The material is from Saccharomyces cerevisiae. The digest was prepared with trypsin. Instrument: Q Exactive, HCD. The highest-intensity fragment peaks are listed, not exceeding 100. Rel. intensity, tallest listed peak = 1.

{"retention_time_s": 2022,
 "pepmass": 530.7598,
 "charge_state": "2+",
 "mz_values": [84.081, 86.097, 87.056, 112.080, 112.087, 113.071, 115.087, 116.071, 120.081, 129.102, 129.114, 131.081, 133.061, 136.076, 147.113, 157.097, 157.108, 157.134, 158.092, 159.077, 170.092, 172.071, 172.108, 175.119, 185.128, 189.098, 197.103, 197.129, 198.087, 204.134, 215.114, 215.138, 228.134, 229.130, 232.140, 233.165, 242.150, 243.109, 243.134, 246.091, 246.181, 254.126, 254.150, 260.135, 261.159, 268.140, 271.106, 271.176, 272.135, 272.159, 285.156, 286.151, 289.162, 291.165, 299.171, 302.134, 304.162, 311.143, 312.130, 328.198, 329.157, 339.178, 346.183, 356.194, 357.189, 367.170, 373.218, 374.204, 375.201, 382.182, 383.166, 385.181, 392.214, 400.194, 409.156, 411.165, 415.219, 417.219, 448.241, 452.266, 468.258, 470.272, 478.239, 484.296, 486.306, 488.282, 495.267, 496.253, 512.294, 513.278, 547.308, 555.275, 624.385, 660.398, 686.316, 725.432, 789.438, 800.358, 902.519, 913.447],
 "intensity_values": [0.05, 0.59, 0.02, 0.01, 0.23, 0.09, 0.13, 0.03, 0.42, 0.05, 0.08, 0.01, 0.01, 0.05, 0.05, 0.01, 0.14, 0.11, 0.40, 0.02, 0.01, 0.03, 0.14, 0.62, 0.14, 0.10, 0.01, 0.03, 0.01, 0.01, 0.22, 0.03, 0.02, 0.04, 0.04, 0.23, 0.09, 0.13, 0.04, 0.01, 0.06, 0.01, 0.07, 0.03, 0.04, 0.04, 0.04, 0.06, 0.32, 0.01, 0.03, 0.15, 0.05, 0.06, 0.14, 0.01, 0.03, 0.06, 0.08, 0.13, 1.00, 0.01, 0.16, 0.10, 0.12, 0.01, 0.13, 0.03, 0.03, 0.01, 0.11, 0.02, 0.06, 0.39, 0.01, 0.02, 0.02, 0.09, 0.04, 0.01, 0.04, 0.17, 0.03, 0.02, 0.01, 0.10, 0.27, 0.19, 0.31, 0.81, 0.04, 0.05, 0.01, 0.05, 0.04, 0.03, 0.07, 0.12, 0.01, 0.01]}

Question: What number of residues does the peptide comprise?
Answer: Peptide length = 9 residues.

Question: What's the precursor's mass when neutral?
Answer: Result 1059.505 Da; calc: (m/z − 1.00728) × 2.

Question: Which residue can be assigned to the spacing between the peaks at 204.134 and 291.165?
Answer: The peaks are 87.031 apart, matching serine (S) with residue mass 87.032.

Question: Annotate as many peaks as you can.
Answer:
  84.081 immonium K-NH3
  86.097 immonium L/I
  87.056 immonium N
  120.081 immonium F
  129.102 y1-H2O
  136.076 immonium Y
  147.113 y1
  204.134 y2
  233.165 a2
  261.159 b2
  291.165 y3
  357.189 b3-H2O
  374.204 y4-H2O
  375.201 b3
  392.214 y4
  555.275 y5
  686.316 y6
  800.358 y7
  913.447 y8

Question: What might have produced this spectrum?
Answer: FLNMYTSGK
Confidence: 99%

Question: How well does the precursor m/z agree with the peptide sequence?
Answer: Calculated m/z: 530.7602; error: -0.8 ppm.

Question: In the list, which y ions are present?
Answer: y1, y2, y3, y4, y5, y6, y7 and y8.